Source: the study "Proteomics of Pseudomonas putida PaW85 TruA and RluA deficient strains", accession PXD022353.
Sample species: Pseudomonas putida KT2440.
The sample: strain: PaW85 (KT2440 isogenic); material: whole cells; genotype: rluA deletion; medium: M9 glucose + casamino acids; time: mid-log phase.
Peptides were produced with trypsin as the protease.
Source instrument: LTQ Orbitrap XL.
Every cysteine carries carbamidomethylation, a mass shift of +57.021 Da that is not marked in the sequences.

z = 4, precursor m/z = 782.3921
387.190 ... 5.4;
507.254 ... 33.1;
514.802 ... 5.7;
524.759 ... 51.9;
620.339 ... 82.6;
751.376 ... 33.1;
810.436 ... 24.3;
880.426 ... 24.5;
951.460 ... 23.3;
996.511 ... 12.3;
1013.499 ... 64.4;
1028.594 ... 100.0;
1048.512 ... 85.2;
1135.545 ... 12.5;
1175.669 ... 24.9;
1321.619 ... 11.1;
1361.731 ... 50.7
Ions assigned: y6 620.339, y7 751.376, y8 880.426, y9 951.460, y10 1048.512, y10^2 524.759, y11 1135.545, y13 1321.619, b14^2 810.436, b17^2 996.511
Candidate sequences:
* IIHKLEAGICWINAWGESPAEMPVGGYK [probable]
Elemental formula: C143H216N36O39S2
Monoisotopic mass: 3125.5467 Da
Bond coverage: 8 of 27
Residues whose order the peaks leave open: I1-A14, G16-E17, P23-K28